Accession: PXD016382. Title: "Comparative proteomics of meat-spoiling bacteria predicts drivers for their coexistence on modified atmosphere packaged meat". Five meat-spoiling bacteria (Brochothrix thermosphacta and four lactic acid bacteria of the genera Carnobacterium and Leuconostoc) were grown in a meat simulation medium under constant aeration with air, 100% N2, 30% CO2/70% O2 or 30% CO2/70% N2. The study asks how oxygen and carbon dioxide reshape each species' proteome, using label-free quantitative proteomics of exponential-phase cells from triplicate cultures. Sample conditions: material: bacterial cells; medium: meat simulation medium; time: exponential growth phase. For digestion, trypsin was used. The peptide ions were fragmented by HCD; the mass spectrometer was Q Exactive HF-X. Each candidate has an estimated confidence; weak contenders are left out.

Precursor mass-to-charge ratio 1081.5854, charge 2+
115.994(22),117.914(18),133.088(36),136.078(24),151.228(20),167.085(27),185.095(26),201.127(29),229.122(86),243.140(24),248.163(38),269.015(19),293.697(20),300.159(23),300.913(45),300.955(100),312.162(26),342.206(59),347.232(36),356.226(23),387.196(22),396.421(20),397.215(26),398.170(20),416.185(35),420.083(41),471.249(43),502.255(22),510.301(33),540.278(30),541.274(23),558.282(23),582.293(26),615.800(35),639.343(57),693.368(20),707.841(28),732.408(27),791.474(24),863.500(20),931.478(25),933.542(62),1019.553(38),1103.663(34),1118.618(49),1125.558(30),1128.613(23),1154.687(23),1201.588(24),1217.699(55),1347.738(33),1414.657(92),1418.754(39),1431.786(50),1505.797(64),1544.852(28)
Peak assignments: 201.127 -> a2; 229.122 -> b2; 248.163 -> y2; 342.206 -> b3; 347.232 -> y3; 471.249 -> b4; 540.278 -> b5-H2O; 558.282 -> b5; 639.343 -> b6-H2O; 791.474 -> y7; 933.542 -> y9; 1103.663 -> y11; 1154.687 -> y12-CH4SO; 1347.738 -> y13; 1418.754 -> y14; 1505.797 -> y15
Best match: DLLESVSAEDAVAAM(+15.99)LALVTK
Probability correct: 99%
PTMs: oxidation on M15
Elemental formula: C93H160N22O34S
Theoretical neutral mass: 2161.1188 Da
Backbone bonds with an ion: 12 of 20
Protein's organism: Brochothrix thermosphacta
Measured neutral mass: 2161.156 Da
Stretches of unproven order: D1-L2, E9-D10, A11-V12, M15-L18, T20-K21